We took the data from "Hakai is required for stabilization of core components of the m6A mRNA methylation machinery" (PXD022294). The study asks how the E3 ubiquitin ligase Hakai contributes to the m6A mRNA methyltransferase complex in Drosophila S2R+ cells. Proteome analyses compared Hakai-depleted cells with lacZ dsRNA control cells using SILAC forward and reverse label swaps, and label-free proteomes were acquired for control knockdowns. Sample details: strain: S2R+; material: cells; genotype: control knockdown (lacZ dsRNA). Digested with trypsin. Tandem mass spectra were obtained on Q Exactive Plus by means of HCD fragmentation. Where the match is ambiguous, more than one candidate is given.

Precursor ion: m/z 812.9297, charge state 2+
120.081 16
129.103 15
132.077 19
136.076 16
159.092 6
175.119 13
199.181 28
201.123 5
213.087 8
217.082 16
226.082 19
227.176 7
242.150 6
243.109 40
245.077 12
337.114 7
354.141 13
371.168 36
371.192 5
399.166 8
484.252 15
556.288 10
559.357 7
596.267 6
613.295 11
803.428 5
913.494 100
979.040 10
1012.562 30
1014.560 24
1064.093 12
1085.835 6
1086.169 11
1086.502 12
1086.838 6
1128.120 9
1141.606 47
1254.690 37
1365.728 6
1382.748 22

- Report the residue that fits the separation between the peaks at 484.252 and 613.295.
  The observed gap, 129.043, agrees with the residue mass of glutamate (E), 129.043.

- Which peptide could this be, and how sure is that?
  NQQLEVPFIAFYR
Posterior probability: 99%

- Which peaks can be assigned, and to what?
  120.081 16 immonium F
129.103 15 unknown
132.077 19 unknown
136.076 16 immonium Y
159.092 6 unknown
175.119 13 y1
199.181 28 unknown
201.123 5 unknown
213.087 8 unknown
217.082 16 unknown
226.082 19 b2-NH3
227.176 7 unknown
242.150 6 int(QL)
243.109 40 b2
245.077 12 unknown
337.114 7 unknown
354.141 13 b3-NH3
371.168 36 b3
371.192 5 int(QLE)
399.166 8 unknown
484.252 15 b4
556.288 10 y4
559.357 7 unknown
596.267 6 b5-NH3
613.295 11 b5
803.428 5 unknown
913.494 100 y7
979.040 10 unknown
1012.562 30 y8
1014.560 24 unknown
1064.093 12 unknown
1085.835 6 unknown
1086.169 11 unknown
1086.502 12 unknown
1086.838 6 unknown
1128.120 9 unknown
1141.606 47 y9
1254.690 37 y10
1365.728 6 y11-NH3
1382.748 22 y11

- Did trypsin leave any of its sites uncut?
  Zero missed sites.

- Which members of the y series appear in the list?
  y1, y4, y7, y8, y9, y10 and y11.

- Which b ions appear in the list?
  b2, b3, b4 and b5.